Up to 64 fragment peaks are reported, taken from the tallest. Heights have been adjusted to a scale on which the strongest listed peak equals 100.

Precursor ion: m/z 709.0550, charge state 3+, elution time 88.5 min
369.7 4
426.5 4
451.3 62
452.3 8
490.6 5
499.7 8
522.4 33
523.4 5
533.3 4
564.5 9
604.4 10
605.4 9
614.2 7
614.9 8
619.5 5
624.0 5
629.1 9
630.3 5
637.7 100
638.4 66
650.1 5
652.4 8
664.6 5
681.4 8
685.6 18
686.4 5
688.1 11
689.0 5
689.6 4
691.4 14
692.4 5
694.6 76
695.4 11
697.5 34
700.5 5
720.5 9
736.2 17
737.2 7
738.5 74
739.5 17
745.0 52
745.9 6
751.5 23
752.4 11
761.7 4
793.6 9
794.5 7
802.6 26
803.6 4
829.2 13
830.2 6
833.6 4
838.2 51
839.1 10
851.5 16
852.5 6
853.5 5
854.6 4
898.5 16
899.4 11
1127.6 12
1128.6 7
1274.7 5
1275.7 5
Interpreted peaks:
451.3,y1
522.4,y2
738.5,y4
851.5,y5
499.7,y6^2
688.1,y9^2
761.7,y10^2
533.3,b2
604.4,b3
751.5,b4
898.5,b5
1127.6,b7
564.5,b7^2
1274.7,b8
637.7,b8^2
694.6,b9^2
745.0,b10^2
802.6,b11^2
838.2,b12^2
619.5,y3-H2O
720.5,y4-H2O
833.6,y5-H2O
629.1,b8-H2O^2
685.6,b9-H2O^2
736.2,b10-H2O^2
793.6,b11-H2O^2
829.2,b12-H2O^2
452.3,y1+i
523.4,y2+i
739.5,y4+i
752.4,b4+i
852.5,y5+i
899.4,b5+i
1128.6,b7+i
1275.7,b8+i
Call: [TMTpro]-EVAFFNN[Deamidated]FLTDAK[TMTpro]
Estimated probability: 0.55
Next best: [TMTpro]-EVAFFN[Deamidated]NFLTDAK[TMTpro] (0.40)
Too few site-determining ions to place the modification firmly.
Protein: Serrate RNA effector molecule homolog (SRRT, Q9BXP5) | Location: 746-758

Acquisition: The sample analysed here came from Homo sapiens. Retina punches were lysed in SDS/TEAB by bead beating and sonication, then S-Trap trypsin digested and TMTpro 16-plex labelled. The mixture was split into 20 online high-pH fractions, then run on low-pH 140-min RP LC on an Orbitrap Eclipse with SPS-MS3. Proteolytic enzyme: trypsin. Fragmentation by CID; spectra measured on Orbitrap Eclipse. Fragment masses are of low resolution, good to about 0.5 m/z.